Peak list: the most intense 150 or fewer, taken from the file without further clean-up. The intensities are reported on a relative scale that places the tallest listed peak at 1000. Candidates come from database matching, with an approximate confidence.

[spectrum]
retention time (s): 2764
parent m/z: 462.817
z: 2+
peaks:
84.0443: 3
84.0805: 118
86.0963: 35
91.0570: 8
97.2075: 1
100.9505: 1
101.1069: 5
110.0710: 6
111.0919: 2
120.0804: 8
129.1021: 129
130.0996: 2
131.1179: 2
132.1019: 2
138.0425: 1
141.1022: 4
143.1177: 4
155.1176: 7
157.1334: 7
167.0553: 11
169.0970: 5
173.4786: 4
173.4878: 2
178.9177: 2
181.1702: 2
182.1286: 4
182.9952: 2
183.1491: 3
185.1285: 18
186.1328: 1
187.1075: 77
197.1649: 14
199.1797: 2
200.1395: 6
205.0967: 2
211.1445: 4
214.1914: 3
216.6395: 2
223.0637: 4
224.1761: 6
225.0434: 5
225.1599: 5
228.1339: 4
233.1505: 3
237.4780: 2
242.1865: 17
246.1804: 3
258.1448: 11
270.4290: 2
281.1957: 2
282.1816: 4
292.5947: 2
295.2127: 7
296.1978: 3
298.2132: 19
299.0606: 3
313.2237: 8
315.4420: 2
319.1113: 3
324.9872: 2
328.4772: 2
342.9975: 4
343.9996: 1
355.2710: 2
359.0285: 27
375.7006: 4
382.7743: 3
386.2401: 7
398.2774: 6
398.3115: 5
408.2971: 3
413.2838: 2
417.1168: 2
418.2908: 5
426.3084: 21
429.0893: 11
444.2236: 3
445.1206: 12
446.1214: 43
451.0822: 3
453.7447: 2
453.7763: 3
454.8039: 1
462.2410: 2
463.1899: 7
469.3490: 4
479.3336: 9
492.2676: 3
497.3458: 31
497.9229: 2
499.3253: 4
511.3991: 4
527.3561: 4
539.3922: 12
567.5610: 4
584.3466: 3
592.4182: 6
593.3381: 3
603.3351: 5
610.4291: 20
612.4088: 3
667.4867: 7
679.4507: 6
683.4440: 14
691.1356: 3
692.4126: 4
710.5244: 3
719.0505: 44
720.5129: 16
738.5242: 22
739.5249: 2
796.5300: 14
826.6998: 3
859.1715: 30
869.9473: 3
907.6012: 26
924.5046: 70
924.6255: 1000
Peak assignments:
* 187.1075 = y2
* 258.1448 = y3
* 386.2401 = y4
* 499.3253 = y5
* 612.4088 = y6
* 683.4440 = y7
* 796.5300 = y8
* 242.1865 = b2
* 313.2237 = b3
* 426.3084 = b4
* 539.3922 = b5
* 667.4867 = b6
* 738.5242 = b7
* 418.2908 = b8²⁺
* 169.0970 = y2-H2O
* 224.1761 = b2-H2O
* 225.1599 = b2-NH3
* 295.2127 = b3-H2O
* 296.1978 = b3-NH3
* 408.2971 = b4-H2O
* 720.5129 = b7-H2O
* 101.1069 = a1
* 214.1914 = a2
* 398.3115 = a4
* 511.3991 = a5
* 710.5244 = a7
* 924.6255 = prec
* 84.0805 = imm K-NH3
* 86.0963 = imm L/I
* 739.5249 = b7 M+1
Assignment: KLALLKAPA - 90%
PTMs: none
Molecular formula: C44H81N11O10
Monoisotopic mass: 923.6168 Da
Backbone bonds with an ion: 8 of 8
Taxon: Homo sapiens
Observed mass: 923.619 Da
Residues whose order the peaks leave open: none

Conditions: The sample under study is from Homo sapiens. Sample conditions: run type: fraction series; strain: SK-N-MC expressing HLA-A*02:01; material: cells; health: Ewing sarcoma; treatment: untreated; extract: HLA class I peptides (bb7.2 immunoprecipitation); fraction: 9. The peptides were measured without protease digestion. Spectra were acquired on Orbitrap Fusion.